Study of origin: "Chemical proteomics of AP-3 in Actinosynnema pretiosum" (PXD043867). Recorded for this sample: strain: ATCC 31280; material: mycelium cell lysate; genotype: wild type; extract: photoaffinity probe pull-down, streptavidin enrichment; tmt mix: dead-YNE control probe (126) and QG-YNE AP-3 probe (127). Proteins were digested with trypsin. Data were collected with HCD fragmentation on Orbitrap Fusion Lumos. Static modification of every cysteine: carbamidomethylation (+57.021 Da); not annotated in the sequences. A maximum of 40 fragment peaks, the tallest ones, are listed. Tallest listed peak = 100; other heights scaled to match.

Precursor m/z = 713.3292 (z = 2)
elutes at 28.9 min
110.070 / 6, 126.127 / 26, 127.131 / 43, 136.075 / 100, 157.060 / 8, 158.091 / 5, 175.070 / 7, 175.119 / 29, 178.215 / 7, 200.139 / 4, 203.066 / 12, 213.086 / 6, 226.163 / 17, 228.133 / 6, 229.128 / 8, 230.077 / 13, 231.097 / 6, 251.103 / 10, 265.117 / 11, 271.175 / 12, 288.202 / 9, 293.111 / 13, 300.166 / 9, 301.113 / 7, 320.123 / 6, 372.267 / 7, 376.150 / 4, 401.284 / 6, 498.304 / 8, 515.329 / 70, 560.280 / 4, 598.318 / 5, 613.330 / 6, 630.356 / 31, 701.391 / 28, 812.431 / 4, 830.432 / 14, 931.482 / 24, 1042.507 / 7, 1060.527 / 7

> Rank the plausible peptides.
SDYETEAN(+0.98)NILR - 0.95

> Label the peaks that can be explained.
136.075: imm(Y)
158.091: y1-NH3
175.070: a2
175.119: y1
200.139: int(NI-CO)
203.066: b2
213.086: int(ET-H2O)
228.133: int(NI)
230.077: int(N(+0.98)N)
231.097: int(ET)
265.117: int(YE-CO)
271.175: y2-NH3
288.202: y2
293.111: int(YE)
301.113: int(AN(+0.98)N)
401.284: y3
498.304: y4-NH3
515.329: y4
613.330: y5-NH3
630.356: y5
701.391: y6
812.431: y7-H2O
830.432: y7
931.482: y8
1042.507: y9-H2O
1060.527: y9

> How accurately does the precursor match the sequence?
The expected m/z is 713.3283, making the error +1.3 ppm.

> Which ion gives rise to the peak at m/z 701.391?
The ion y6 accounts for m/z 701.391: the last 6 residues (ANNILR), charge 1+.